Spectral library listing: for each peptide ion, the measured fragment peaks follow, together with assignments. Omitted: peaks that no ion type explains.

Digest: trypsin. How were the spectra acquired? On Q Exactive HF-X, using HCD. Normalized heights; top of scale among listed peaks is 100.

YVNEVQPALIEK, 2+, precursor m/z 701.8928
101.073/11 = Imm-Q
136.078/74 = Imm-Y
235.147/100 = a2
263.142/35 = b2
276.159/10 = y2
282.185/8 = PAL internal
343.166/36 = VNE internal
357.181/10 = EVQ internal
377.187/17 = b3
389.245/12 = y3
506.232/19 = b4
670.422/59 = y6
780.471/10 = y7-H2O
781.458/28 = y7-NH3
798.482/16 = y7
897.552/23 = y8
1026.593/10 = y9
1140.641/30 = y10
Posterior probability: 0.99

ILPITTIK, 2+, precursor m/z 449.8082
129.104/27 = y1-H2O
130.088/20 = y1-NH3
147.115/53 = y1
199.183/100 = a2
227.178/74 = b2
260.200/10 = y2
336.722/64 = y6++
361.249/5 = y3
462.299/22 = y4
575.384/12 = y5
672.437/74 = y6
Posterior probability: 0.99

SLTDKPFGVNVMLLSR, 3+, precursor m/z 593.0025
104.054/29 = Imm-M
120.083/16 = Imm-F
173.131/100 = a2
175.121/54 = y1
201.126/29 = b2
262.154/10 = y2
375.240/25 = y3
488.325/42 = y4
521.276/7 = b10-H2O++
619.367/71 = y5
718.435/20 = y6
788.939/15 = y14++
832.480/26 = y7
846.439/9 = b8
945.513/8 = b9
988.571/8 = y9
1059.560/9 = b10
1232.695/21 = y11
Posterior probability: 0.99